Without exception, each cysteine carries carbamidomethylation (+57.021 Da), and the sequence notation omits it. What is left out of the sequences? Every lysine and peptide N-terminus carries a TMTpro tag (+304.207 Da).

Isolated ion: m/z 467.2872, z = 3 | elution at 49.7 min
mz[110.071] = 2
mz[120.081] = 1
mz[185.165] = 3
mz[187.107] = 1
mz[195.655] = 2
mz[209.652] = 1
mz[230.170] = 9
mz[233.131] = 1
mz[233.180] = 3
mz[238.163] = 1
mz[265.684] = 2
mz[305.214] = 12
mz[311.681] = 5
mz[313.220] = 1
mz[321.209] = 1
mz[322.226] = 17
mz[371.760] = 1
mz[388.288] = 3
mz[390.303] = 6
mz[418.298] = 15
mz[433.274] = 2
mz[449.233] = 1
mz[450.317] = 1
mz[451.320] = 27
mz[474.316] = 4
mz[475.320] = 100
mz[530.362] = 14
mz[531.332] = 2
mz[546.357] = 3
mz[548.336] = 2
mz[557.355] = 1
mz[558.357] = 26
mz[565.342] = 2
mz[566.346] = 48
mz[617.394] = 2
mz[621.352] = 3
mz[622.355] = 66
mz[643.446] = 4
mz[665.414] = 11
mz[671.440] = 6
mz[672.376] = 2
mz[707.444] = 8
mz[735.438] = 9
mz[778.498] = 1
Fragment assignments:
- y1 +K, 451.320
- y2 +D, 566.346
- y3 +V, 665.414
- y4 +I, 778.498
- b1 +L, 418.298
- b2 +G, 475.320
- b3 +M(ox), 622.355
- b4 +I, 735.438
- y2-H2O, 548.336
- b3-CH4SO, 558.357
- b4-CH4SO, 671.440
- a1, 390.303
- a4, 707.444
- cleaved tag, 305.214
First choice: LGM(ox)IVDK
Confidence: 99%
Other possibilities: none in contention
Elemental formula: C50[13C]14H112N10[15N]4O17S; Mass error: -0.3 ppm; Cleavages seen: 6 of 6; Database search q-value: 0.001

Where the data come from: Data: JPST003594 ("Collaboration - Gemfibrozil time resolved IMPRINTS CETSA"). Sample species: Homo sapiens. Recorded for this sample: strain: PC3; fraction: 17. The digesting enzyme was trypsin. Instrument and fragmentation method: Q Exactive, HCD.